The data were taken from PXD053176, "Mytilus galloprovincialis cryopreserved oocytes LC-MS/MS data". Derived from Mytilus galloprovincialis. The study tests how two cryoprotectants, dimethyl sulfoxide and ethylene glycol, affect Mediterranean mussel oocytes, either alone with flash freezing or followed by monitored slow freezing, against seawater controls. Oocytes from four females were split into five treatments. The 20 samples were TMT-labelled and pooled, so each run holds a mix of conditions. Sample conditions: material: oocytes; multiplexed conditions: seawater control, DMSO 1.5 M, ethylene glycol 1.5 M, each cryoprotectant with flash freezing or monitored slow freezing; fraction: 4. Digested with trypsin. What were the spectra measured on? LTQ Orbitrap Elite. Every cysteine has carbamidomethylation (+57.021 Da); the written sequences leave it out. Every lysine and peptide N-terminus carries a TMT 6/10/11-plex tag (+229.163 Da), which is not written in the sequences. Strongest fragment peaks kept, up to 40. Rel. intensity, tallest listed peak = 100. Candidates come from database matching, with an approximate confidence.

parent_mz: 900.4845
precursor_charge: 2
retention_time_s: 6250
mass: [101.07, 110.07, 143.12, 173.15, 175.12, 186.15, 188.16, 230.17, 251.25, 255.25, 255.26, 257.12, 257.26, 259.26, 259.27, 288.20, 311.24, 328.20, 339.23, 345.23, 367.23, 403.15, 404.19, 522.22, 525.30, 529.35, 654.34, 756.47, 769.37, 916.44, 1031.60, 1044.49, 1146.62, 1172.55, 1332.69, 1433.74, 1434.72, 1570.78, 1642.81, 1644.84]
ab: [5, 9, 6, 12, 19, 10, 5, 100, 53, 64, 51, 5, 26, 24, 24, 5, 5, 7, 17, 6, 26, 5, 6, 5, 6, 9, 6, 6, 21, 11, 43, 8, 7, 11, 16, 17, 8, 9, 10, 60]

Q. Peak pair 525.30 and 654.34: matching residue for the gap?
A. The distance between the peaks is 129.04, which fits the residue mass of glutamate (E), 129.04.

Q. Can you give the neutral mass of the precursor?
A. The value is 1798.954 Da, the product of (m/z − 1.00728) and 2.

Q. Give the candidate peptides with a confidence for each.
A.
1. HTGEDFQQVALGLR: 99%

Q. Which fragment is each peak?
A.
- Q immonium, 101.07
- H immonium, 110.07
- y1+, 175.12
- tag ion, 230.17
- y2+, 288.20
- y3-NH3+, 328.20
- a1+, 339.23
- y3+, 345.23
- b1+, 367.23
- int. TGED, 403.15
- int. FQQ, 404.19
- b3+, 525.30
- y5+, 529.35
- b4+, 654.34
- y7+, 756.47
- b5+, 769.37
- b6+, 916.44
- y9+, 1031.60
- b7+, 1044.49
- y10+, 1146.62
- b8+, 1172.55
- y12+, 1332.69
- y13+, 1433.74

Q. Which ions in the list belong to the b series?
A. b1, b3, b4, b5, b6, b7 and b8.

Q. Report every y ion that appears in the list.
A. y1, y2, y3, y5, y7, y9, y10, y12 and y13.

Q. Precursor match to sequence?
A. From the calculated m/z, 900.4837, an error of +0.9 ppm follows.